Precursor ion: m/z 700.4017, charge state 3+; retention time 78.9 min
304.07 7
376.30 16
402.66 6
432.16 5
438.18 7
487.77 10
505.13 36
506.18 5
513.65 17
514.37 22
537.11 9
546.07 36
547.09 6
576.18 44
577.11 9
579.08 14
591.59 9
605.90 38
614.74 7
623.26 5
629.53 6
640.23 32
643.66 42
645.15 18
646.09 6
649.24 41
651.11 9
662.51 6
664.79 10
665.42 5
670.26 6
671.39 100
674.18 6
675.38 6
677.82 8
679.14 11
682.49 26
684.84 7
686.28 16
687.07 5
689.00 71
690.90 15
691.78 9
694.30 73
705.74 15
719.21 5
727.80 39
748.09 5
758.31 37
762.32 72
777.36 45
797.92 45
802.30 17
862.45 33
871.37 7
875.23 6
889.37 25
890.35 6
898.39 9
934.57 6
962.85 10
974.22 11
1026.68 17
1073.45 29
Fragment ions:
y2	505.13
y3	576.18
y5	802.30
y6	889.37
y7^2+	513.65
b7	875.23
b8	974.22
b8^2+	487.77
b9	1073.45
b9^2+	537.11
b10^2+	605.90
b11^2+	649.24
b12^2+	705.74
b13^2+	762.32
b14^2+	797.92
b15^2+	862.45
y6-18	871.37
a5	719.21
p-18^3+	694.30
y3 isotope	577.11
y6 isotope	890.35
Best hit: [+229.1629]-FESGPGAVVHSLLAEK[+229.1629]
ID confidence: almost certain
Other possibilities: -
PTMs: a TMT 6/10/11-plex tag on the N-terminus and a TMT 6/10/11-plex tag on K16
Chemical formula: C90[13C]8H157N21[15N]2O27
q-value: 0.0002
From protein: Bridge-like lipid transfer protein family member 3B (Bltp3b, A2RSJ4)
Residues: 1257-1272
Residues whose order the peaks leave open: F1-A7

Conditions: The sample was prepared from Mus musculus. Proteins were cut into peptides with trypsin. The fragments were produced by CID. Fragment masses are of low resolution, good to about 0.5 m/z.